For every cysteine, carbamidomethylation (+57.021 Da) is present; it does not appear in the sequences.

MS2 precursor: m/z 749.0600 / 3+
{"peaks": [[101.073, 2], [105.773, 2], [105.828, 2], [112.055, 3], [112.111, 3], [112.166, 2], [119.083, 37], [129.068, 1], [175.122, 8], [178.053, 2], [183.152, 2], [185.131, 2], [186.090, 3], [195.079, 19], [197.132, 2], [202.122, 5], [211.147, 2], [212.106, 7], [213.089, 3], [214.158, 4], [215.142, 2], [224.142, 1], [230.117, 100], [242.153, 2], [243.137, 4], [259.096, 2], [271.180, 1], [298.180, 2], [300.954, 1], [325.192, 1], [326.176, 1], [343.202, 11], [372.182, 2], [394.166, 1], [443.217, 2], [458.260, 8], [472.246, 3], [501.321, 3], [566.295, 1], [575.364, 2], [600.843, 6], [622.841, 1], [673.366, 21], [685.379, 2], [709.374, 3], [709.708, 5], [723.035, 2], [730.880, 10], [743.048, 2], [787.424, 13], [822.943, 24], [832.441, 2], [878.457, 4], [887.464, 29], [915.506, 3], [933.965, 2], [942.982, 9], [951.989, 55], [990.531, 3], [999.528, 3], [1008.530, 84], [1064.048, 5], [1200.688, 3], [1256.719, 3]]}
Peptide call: TQIEEALDTLTDREENVLR (99%)
Modifications: none | Molecular formula: C93H157N27O37 | Theoretical neutral mass: 2244.1234 Da | Precursor error: +15.5 ppm | Intensity explained: 79%
Labelled peaks:
175.122 y1
501.321 y4
915.506 y7
458.260 y7²⁺
566.295 y9²⁺
622.841 y10²⁺
673.366 y11²⁺
730.880 y12²⁺
787.424 y13²⁺
822.943 y14²⁺
887.464 y15²⁺
951.989 y16²⁺
1008.530 y17²⁺
230.117 b2
343.202 b3
472.246 b4
271.180 y2-NH3
878.457 y15-H2O²⁺
942.982 y16-H2O²⁺
999.528 y17-H2O²⁺
1064.048 y18-NH3²⁺
212.106 b2-H2O
213.089 b2-NH3
325.192 b3-H2O
326.176 b3-NH3
202.122 a2
743.048 parent-H2O³⁺
185.131 int. AL
197.132 int. TL-H2O
214.158 int. QI-CO
215.142 int. TL
242.153 int. QI
243.137 int. IE
259.096 int. EE
372.182 int. IEE
443.217 int. IEEA
101.073 imm. Q

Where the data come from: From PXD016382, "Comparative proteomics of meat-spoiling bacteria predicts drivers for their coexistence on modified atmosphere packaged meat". The sample: material: bacterial cells; medium: meat simulation medium; time: exponential growth phase. Enzyme used for proteolysis: trypsin. Fragmentation: HCD; instrument: Q Exactive HF-X.